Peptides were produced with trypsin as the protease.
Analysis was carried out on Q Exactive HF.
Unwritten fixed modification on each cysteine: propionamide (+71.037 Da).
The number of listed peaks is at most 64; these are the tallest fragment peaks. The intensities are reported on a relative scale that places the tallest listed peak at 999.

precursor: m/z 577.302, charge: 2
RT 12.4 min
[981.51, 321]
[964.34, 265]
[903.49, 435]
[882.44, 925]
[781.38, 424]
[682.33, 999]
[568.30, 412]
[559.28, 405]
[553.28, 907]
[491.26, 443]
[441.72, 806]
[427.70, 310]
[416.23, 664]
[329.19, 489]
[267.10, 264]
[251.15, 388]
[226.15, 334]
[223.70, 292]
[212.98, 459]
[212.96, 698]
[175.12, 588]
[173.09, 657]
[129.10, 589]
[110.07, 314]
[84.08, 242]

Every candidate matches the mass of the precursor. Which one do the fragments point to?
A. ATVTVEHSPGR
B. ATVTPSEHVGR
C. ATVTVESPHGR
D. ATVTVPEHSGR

ATVTVEHSPGR, choice A.

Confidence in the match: secure, 99%
Ion assignments: immonium H = 110.07; b2 = 173.09; y1 = 175.12; y3 = 329.19; y4 = 416.23; y8++ = 441.72; y9++ = 491.26; y5 = 553.28; precursor-H2O++ = 568.30; y6 = 682.33; y8 = 882.44; y9 = 981.51